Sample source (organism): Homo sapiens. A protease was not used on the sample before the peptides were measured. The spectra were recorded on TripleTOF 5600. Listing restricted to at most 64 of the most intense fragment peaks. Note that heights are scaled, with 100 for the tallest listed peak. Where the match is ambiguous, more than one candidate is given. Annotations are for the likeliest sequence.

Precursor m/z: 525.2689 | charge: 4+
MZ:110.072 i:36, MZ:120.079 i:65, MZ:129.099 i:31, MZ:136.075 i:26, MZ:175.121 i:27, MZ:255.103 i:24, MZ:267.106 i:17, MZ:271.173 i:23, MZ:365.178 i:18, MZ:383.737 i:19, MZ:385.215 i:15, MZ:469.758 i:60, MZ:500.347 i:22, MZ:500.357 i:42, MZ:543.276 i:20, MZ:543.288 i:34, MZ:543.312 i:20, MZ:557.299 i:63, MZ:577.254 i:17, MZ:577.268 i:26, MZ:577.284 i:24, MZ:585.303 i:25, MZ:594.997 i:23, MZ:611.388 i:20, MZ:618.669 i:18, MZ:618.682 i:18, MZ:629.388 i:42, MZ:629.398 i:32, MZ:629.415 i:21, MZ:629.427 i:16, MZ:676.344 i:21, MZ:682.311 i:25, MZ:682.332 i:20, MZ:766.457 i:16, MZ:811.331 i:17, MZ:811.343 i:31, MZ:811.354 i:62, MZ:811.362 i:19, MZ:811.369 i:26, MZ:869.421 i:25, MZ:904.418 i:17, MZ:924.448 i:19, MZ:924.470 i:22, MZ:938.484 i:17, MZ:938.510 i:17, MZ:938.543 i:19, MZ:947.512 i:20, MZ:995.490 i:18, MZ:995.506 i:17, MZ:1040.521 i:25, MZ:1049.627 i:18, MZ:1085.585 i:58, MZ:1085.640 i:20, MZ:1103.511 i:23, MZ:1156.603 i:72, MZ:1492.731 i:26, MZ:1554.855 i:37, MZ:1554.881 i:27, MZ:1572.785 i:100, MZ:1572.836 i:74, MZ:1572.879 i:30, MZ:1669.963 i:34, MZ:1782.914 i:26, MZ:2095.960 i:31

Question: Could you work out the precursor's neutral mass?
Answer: The neutral mass is 2097.046 Da, from (m/z − 1.00728) × 4.

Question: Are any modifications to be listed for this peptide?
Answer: No, nothing to report.

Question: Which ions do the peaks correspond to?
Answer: y10 1156.603 | imm F 120.079 | y14³⁺ 557.299 | y8²⁺ 469.758 | y9 1085.585 | y4 500.357 | y13 1554.855 | imm H 110.072 | y9²⁺ 543.288 | y5 629.398 | y1 175.121 | y15 1782.914 | b6-H2O 682.311 | y2-NH3 271.173 | y15³⁺ 594.997 | y5-H2O 611.388 | b8-H2O 924.448 | y6²⁺ 383.737 | b7-H2O 811.362 | y16³⁺ 618.669 | b9-H2O 995.490 | internal-HE 267.106 | y8 938.510 | y6 766.457 | internal-LDR 385.215

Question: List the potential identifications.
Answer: EDALDRELAFGDHELVIR [0.99]

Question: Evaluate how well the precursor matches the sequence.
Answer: The m/z should be 525.2695 in theory, so the error is -1.2 ppm.

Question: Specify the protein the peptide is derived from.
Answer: Sodium/hydrogen exchanger 6 (SLC9A6, Q92581), residues 658 to 675.